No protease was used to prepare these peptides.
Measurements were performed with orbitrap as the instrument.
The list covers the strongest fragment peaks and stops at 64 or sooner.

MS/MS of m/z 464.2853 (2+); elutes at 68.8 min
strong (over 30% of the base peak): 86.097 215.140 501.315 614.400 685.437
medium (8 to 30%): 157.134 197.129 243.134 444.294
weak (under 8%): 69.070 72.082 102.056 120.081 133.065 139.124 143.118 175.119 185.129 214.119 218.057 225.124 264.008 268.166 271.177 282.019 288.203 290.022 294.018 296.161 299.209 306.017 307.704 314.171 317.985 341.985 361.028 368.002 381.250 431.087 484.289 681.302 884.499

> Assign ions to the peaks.
175.119 y1
288.203 y2
444.294 y4
501.315 y5
614.400 y6
307.704 y6++
685.437 y7
243.134 b2
314.171 b3
271.177 y2-NH3
484.289 y5-NH3
225.124 b2-H2O
296.161 b3-H2O
102.056 a1
215.140 a2
157.134 int(LA-CO)
185.129 int(LA)
214.119 int(GGV)
72.082 V immonium
86.097 L/I immonium

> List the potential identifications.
{"ELAIGGVLR": 0.99}

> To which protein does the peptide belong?
Nuclear receptor coactivator 4 (NCOA4, Q13772), residues 28 to 36.

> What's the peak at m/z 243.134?
m/z 243.134 is labelled b2, which refers to the first 2 residues (EL), charge 1+.

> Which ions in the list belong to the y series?
y1, y2, y4, y5, y6 and y7.